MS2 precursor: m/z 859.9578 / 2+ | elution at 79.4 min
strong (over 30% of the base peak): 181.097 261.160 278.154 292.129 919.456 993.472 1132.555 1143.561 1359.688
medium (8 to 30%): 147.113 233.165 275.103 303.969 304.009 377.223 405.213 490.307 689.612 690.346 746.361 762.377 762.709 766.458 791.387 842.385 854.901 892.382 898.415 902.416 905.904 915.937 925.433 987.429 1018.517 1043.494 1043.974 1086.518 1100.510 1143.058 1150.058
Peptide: LFVGGLNVQTTDEGLR, 90%
Molecular formula: C75H123N21O25 | Calculated monoisotopic mass: 1717.8999 Da | Mass error: +0.7 ppm | Intensity explained: 26% | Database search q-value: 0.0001 | Protein match: Heterogeneous nuclear ribonucleoprotein A0,-like (hnrnpa0l, Q7ZU48) | Observed mass: 1717.901 Da
Fragment annotation:
233.17: a2
261.16: b2
690.35: y6
791.39: y7
902.42: y8-NH3
919.46: y8
1018.52: y9
1132.56: y10
1359.69: y13

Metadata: The sample is from Danio rerio. Recorded for this sample: material: photoreceptor outer segments (retina); genotype: bbs1 knockout; time: adult, 5 months; extract: sucrose gradient enriched outer segments. The proteins were cleaved with trypsin. Mass spectrometer: Q Exactive HF. Fragmentation method: HCD.